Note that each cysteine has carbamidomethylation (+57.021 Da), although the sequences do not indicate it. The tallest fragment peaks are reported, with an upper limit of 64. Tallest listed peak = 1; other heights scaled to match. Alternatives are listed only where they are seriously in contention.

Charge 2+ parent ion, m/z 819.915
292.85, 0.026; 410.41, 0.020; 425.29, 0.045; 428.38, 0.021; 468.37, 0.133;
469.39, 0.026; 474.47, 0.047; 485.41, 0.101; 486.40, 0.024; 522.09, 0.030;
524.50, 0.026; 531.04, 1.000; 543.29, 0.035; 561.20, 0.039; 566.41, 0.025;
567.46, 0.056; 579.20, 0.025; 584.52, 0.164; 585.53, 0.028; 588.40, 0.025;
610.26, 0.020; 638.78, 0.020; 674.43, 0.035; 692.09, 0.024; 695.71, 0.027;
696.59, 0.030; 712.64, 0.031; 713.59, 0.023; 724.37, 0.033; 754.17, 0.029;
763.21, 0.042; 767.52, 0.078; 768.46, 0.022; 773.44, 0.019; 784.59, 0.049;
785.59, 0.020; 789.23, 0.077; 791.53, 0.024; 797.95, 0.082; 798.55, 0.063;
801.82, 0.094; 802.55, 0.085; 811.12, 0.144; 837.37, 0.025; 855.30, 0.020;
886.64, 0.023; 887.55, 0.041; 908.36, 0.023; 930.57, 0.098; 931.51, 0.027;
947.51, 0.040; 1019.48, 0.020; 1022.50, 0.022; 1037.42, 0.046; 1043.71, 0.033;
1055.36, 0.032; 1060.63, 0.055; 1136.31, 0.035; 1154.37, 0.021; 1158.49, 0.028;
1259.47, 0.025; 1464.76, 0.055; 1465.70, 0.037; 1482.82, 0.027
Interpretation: GGTFTDIYAEVPGRR (secure, 99%)
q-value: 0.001; Precursor neutral mass: 1637.815 Da; Order not fixed by the main ion series: F4-T5, A9-E10, P12-R14
Peak identities:
mz,ion
485.41,y_4
584.52,y_5
784.59,y_7
947.51,y_8
474.47,y_8++
1060.63,y_9
531.04,y_9++
588.40,y_10++
712.64,y_12++
763.21,y_13++
791.53,y_14++
579.20,b_6
855.30,b_8
1055.36,b_10
1464.76,b_14
468.37,y_4-NH3
566.41,y_5-H2O
567.46,y_5-NH3
696.59,y_6-NH3
767.52,y_7-NH3
930.57,y_8-NH3
1043.71,y_9-NH3
561.20,b_6-H2O
674.43,b_7-H2O
837.37,b_8-H2O
908.36,b_9-H2O
1037.42,b_10-H2O
811.12,precursor-H2O++
469.39,y_4-NH3 M+1
486.40,y_4 M+1
585.53,y_5 M+1
768.46,y_7-NH3 M+1
785.59,y_7 M+1
931.51,y_8-NH3 M+1
1465.70,b_14 M+1

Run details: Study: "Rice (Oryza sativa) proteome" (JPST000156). Sample source (organism): Oryza sativa. The sample: material: undifferentiated cultured cells; extract: tryptic digest. Protease: trypsin. The mass spectrometer used for acquisition was LTQ Orbitrap. MS2 resolution: low (0.5 m/z tolerance).